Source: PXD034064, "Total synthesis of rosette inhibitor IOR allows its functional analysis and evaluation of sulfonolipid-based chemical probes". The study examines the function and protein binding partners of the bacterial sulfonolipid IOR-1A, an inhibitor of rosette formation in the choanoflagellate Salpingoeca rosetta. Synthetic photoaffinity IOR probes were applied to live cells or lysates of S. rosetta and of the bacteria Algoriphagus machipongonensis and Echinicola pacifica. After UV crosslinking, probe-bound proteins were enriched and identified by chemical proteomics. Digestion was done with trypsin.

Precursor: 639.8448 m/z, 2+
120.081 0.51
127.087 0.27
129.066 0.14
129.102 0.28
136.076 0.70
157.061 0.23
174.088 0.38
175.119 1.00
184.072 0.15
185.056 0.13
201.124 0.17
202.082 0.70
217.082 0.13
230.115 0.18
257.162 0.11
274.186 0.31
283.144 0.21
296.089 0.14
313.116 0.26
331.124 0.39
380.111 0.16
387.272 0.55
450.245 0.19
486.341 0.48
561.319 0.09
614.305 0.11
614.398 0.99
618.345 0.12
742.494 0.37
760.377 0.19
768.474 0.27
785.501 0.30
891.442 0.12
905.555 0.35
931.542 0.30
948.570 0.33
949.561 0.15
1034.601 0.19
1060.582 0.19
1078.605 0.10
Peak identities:
y1 175.119
y2 274.186
y3 387.272
y4 486.341
y5 614.398
y6 785.501
y7 948.570
b2 202.082
b3 331.124
y2-NH3 257.162
y6-NH3 768.474
y7-NH3 931.542
y8-NH3 1060.582
b2-H2O 184.072
b2-NH3 185.056
b3-H2O 313.116
a2 174.088
internal SE 217.082
Y immonium 136.076
Proposed peptide: NSEYK(carb)QVLVR
Confidence: 0.90
Also possible: none close
PTMs: carbamylation on K5; Backbone bonds with an ion: 8 of 9; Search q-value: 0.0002